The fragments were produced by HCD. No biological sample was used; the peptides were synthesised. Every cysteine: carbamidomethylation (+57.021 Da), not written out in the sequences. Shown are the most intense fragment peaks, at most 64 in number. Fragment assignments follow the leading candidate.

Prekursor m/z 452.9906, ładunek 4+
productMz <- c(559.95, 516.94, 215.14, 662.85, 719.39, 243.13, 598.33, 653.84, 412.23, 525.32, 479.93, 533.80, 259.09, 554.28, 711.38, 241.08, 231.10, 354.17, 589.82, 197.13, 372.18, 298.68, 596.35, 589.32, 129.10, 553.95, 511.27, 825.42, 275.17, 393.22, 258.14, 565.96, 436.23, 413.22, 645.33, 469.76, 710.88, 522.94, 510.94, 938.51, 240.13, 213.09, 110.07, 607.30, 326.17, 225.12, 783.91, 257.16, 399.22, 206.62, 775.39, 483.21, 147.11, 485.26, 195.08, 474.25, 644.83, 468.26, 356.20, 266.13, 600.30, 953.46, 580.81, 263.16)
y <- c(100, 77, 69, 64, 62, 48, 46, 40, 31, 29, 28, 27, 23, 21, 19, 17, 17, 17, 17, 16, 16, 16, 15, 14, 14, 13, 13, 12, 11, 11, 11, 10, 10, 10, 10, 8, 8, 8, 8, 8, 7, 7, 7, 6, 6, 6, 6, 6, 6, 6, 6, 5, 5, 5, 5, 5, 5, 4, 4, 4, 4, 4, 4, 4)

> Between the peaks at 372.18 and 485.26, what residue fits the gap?
Peak-to-peak difference 113.08; matches leucine or isoleucine (L/I), residue mass 113.08.

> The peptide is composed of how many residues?
It contains 15 residues.

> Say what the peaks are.
110.07 (imm(H)) | 129.10 (y1-H2O+) | 147.11 (y1+) | 206.62 (y3++) | 215.14 (a2+) | 225.12 (b2-H2O+) | 231.10 (EE-CO internal) | 241.08 (EE-H2O internal) | 243.13 (b2+) | 257.16 (y2-H2O+) | 258.14 (y2-NH3+) | 259.09 (EE internal) | 263.16 (y4++) | 266.13 (HQ internal) | 275.17 (y2+) | 298.68 (y5++) | 354.17 (b3-H2O+) | 356.20 (y6++) | 372.18 (b3+) | 399.22 (y10+++) | 412.23 (y3+) | 469.76 (y8++) | 479.93 (y12+++) | 485.26 (b4+) | 522.94 (y13+++) | 525.32 (y4+) | 533.80 (y9++) | 565.96 (y14+++) | 589.32 (y10-H2O++) | 589.82 (y10-NH3++) | 596.35 (y5+) | 598.33 (y10++) | 607.30 (b10++) | 653.84 (y11-H2O++) | 662.85 (y11++) | 710.88 (y12-NH3++) | 711.38 (y6+) | 719.39 (y12++) | 775.39 (y13-NH3++) | 783.91 (y13++) | 825.42 (y7+) | 938.51 (y8+)

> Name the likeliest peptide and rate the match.
IEELEEKLNDALHQK [0.99]

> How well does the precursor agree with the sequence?
A theoretical m/z of 452.9902 puts the error at +0.9 ppm.

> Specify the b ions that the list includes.
b2, b3, b4 and b10.

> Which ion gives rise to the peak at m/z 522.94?
m/z 522.94 is y13+++: the last 13 residues (ELEEKLNDALHQK), charge 3+.

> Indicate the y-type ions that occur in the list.
y1, y2, y3, y4, y5, y6, y7, y8, y9, y10, y11, y12, y13 and y14.